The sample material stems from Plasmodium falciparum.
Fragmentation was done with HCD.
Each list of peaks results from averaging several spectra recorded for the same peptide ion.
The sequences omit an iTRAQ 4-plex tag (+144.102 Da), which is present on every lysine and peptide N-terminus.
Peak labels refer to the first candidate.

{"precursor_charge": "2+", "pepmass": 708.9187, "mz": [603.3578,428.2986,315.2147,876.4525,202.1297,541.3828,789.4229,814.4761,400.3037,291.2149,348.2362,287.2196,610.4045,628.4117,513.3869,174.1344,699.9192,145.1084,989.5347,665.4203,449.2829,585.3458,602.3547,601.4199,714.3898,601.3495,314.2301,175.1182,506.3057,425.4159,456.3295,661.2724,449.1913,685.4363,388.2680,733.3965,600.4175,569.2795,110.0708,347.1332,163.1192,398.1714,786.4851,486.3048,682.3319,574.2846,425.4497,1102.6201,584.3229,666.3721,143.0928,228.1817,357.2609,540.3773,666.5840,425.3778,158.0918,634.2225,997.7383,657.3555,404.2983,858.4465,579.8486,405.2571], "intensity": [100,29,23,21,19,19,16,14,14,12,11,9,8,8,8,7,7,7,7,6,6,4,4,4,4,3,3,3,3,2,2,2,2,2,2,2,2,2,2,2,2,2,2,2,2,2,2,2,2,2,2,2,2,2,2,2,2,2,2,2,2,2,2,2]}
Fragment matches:
intact tag: 145.11
a1: 174.13
b1: 202.13
a2: 287.22
y1: 291.21
b2: 315.21
y2: 348.24
a3: 400.30
b3: 428.30
y3: 449.28
y4: 506.31
a4: 513.39
b4: 541.38
y5-18: 585.35
a5: 600.42
y5: 603.36
b5-18: 610.40
b5: 628.41
b6: 685.44
parent-18^2: 699.92
y6-18: 714.39
a7: 786.49
y7: 789.42
b7: 814.48
y8-18: 858.45
y8: 876.45
y9: 989.53
y10: 1102.62
Suggested sequence: GILLSGEPGTGK - 0.99
Explained intensity: 83%
Order taken from the database: none